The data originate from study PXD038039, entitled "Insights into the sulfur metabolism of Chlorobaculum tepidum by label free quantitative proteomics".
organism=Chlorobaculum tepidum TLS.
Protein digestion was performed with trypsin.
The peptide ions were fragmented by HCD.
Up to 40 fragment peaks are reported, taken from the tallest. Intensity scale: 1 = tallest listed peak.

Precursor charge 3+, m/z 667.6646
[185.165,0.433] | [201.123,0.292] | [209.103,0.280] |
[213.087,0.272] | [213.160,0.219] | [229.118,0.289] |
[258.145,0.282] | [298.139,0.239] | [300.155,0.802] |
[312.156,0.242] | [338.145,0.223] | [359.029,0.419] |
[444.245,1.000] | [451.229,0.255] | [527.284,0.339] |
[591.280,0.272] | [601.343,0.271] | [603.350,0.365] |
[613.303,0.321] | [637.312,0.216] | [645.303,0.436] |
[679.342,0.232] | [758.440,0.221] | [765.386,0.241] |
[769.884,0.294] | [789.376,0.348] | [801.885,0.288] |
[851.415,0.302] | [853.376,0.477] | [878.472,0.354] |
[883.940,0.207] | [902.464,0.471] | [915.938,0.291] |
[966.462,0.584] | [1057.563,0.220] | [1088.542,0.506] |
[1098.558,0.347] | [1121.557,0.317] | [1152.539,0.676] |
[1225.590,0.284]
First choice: GLEVIEAHWLFDM[+15.9949]PAEK - 99%
Mods: oxidation on M13 | Error: +0.3 ppm | Explained intensity: 61% | Bond coverage: 9 of 16 | Protein match: 1-deoxy-D-xylulose 5-phosphate reductoisomerase (dxr, Q8KG43) | Residues: 217-233 | Species: Chlorobaculum tepidum | Stretches of unproven order: G1-L2, I5-A7, F11-D12, P14-K17
Assignments: y2-18 (258.145) | internal-PAE (298.139) | b3 (300.155) | internal-EAH (338.145) | y4 (444.245) | internal-IEAH (451.229) | y5-64 (527.284) | y5 (591.280) | y10-64^2 (613.303) | y10^2 (645.303) | y13-64^2 (769.884) | y7-64 (789.376) | y13^2 (801.885) | y14^2 (851.415) | y7 (853.376) | y15-64^2 (883.940) | y8-64 (902.464) | y15^2 (915.938) | y8 (966.462) | y9-64 (1088.542) | y9 (1152.539)